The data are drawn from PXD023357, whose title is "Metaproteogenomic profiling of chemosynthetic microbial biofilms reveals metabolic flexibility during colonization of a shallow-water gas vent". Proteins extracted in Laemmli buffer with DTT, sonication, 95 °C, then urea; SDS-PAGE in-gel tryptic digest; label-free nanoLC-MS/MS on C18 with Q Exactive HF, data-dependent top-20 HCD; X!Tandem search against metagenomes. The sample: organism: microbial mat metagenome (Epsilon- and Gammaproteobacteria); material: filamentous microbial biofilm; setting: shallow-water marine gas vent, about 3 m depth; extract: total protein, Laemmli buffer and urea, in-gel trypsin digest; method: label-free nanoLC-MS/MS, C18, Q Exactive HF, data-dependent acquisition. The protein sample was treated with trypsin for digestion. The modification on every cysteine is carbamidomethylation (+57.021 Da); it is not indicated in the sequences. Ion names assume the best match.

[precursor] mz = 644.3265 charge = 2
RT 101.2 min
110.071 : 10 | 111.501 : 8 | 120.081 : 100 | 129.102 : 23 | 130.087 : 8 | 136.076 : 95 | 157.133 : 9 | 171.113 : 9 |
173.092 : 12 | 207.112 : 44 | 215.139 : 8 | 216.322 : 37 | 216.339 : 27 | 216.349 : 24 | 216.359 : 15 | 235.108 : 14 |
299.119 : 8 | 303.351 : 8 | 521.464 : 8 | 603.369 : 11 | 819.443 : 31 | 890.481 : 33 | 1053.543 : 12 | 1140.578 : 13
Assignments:
* 603.369 = y5
* 819.443 = y7
* 890.481 = y8
* 1053.543 = y9
* 1140.578 = y10
* 235.108 = b2
* 129.102 = y1-H2O
* 130.087 = y1-NH3
* 207.112 = a2
* 173.092 = int AT
* 215.139 = int TI
* 120.081 = immonium F
* 136.076 = immonium Y
ID: FSYATDLETIK (possible); alternatively FSYATDIETIK (possible)
The sequence fits with Ile and with Leu.